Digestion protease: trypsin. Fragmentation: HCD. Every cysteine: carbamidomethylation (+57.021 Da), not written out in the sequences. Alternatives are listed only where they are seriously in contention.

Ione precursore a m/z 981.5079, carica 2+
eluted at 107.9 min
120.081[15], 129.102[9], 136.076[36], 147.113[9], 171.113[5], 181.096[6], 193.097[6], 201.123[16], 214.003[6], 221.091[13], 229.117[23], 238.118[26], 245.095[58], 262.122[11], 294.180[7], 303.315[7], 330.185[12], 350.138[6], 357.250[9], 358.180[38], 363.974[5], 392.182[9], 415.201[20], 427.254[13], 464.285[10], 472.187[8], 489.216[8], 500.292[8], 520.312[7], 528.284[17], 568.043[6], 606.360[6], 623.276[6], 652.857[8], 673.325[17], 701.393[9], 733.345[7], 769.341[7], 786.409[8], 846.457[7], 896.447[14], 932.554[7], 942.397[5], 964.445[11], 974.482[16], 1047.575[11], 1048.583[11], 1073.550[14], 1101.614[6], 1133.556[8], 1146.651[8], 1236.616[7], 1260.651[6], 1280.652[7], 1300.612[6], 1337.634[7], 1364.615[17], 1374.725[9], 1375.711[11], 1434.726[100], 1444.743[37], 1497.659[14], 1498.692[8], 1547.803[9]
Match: GLPM(ox)IPTYVTSLPNGTER
Assignment confidence: 0.90
Modifications: oxidation on M4
Monoisotopic mass: 1960.9928 Da
Cleavages seen: 8 of 17
Precursor neutral mass: 1961.001 Da
Stretches of unproven order: G1-L2, P3-M4, P6-T7, T10-S11, P13-R18
Peak assignments: Imm-Y (136.076), b2 (171.113), int(LPM(ox)) (358.180), b4 (415.201), b5-64 (464.285), a5 (500.292), b5 (528.284), y6 (673.325), y7 (786.409), y16(2+) (896.447), y9 (974.482), y10 (1073.550), y11 (1236.616), y13 (1434.726), y14 (1547.803)